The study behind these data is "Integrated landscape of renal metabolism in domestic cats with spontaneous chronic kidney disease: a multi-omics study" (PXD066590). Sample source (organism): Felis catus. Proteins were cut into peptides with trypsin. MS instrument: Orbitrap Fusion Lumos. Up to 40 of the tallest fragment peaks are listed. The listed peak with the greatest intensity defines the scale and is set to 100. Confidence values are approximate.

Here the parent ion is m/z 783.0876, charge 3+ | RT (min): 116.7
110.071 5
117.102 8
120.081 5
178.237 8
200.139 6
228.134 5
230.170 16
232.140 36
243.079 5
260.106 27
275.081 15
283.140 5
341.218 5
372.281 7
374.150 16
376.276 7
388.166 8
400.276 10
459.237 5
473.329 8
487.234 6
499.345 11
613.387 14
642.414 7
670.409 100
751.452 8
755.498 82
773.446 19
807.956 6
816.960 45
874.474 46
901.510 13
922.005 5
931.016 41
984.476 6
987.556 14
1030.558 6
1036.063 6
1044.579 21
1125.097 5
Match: VC[Carbamidomethyl]NLIDSGTK[TMT6plex]EGASILLDGR
P(correct): 90%
Also possible: n/a
Modifications: carbamidomethylation on C2 and a TMT 6/10/11-plex tag on K10
Chemical formula: C96[13C]4H172N27[15N]O34S
Intensity explained: 55%
Backbone bonds with an ion: 9 of 19
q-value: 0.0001
Protein's organism: Felis catus
Interpreted peaks: 232.14 -> y2 | 773.45 -> y7 | 901.51 -> y9 | 1030.56 -> y10 | 816.96 -> y14^2 | 874.47 -> y15^2 | 931.02 -> y16^2 | 987.56 -> y17^2 | 1044.58 -> y18^2 | 260.11 -> b2 | 374.15 -> b3 | 487.23 -> b4 | 807.96 -> y14-H2O^2 | 922.01 -> y16-H2O^2 | 1036.06 -> y18-NH3^2 | 459.24 -> a4 | 200.14 -> int NL-CO | 228.13 -> int NL | 275.08 -> int C[Carbamidomethyl]N | 341.22 -> int NLI | 388.17 -> int C[Carbamidomethyl]NL | 230.17 -> tag ion